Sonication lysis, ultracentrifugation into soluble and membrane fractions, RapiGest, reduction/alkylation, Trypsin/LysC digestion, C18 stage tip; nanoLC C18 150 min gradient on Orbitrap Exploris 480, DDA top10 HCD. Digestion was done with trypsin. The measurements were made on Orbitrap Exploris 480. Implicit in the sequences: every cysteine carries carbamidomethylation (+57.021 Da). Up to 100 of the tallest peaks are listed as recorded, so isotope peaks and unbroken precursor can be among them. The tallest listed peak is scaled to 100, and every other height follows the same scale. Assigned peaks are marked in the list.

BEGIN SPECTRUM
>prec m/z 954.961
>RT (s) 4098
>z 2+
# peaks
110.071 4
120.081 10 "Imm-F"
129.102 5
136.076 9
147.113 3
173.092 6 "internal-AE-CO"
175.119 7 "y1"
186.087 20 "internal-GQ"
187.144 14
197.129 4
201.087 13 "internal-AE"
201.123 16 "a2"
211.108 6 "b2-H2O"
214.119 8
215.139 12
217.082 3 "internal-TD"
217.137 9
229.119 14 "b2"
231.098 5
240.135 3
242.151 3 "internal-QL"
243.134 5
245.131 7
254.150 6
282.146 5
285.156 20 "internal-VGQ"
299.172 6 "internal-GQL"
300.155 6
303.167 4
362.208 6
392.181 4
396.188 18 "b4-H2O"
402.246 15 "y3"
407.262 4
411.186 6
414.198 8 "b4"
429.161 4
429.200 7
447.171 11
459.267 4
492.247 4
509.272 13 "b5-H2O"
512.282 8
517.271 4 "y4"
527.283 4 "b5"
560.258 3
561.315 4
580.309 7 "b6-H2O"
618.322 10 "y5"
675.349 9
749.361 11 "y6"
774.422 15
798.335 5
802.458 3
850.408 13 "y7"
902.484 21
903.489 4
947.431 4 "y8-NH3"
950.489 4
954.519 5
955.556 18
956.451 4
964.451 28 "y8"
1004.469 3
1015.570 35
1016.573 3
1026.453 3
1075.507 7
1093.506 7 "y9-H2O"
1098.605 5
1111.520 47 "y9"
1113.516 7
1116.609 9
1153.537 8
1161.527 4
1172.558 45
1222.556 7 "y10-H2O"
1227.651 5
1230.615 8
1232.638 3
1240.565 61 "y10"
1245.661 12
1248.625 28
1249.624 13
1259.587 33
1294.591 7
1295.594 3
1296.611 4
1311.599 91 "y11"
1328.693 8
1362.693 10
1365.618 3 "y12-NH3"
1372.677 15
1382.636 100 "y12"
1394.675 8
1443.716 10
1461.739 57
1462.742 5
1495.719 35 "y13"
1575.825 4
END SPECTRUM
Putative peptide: EVGQLAAEFNTMTDNLR
Certainty: 99%
Other candidates: n/a
Mods: none; Explained intensity: 49%; Backbone bonds with an ion: 13 of 16; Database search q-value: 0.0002; Cleavage: one end was not made by the enzyme; Stretches of unproven order: E1-V2, G3-Q4, N15-L16